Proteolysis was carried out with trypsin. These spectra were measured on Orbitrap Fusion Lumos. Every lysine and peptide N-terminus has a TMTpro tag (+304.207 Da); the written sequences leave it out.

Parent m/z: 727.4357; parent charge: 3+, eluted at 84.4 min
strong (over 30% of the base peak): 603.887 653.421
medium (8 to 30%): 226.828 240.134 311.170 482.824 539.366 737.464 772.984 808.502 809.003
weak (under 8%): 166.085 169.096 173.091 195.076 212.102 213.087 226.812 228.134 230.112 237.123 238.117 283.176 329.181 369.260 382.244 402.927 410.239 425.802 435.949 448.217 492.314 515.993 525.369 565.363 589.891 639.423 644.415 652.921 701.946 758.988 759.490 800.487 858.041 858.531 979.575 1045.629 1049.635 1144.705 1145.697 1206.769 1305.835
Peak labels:
m/z 166.085: y1 +F
m/z 237.123: y2 +A
m/z 369.260: b1²⁺ +K
m/z 425.802: b2²⁺ +L
m/z 482.824: b3²⁺ +N
m/z 539.366: b4²⁺ +I
m/z 1206.769: b5 +E
m/z 603.887: b5²⁺
m/z 1305.835: b6 +V
m/z 653.421: b6²⁺
m/z 701.946: b7²⁺ +P
m/z 737.464: b8²⁺ +A
m/z 772.984: b9²⁺ +A
m/z 808.502: b10²⁺ +A
m/z 858.041: b11²⁺ +V
m/z 448.217: y4-H2O
m/z 644.415: b6-H2O²⁺
m/z 169.096: internal PA
m/z 173.091: internal TA
m/z 212.102: internal QT-H2O
m/z 228.134: internal LN
m/z 230.112: internal QT
m/z 240.134: internal PAA
m/z 311.170: internal PAAA
m/z 329.181: internal VQT
m/z 410.239: internal PAAAV
m/z 809.003: b10²⁺ isotope
Sequence: KLNIEVPAAAVQTAF
Estimated probability: 99%
Modified residues: only the fixed ones
Calculated monoisotopic mass: 2179.2862 Da
Mass error: -0.4 ppm
Bonds covered: 13 of 14
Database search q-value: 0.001
Protein: Trigger factor (tig, Q6MH01)
Position in protein: 14-28
Species: Bdellovibrio bacteriovorus
Termini: one end was not made by the enzyme
Stretches of unproven order: Q12-T13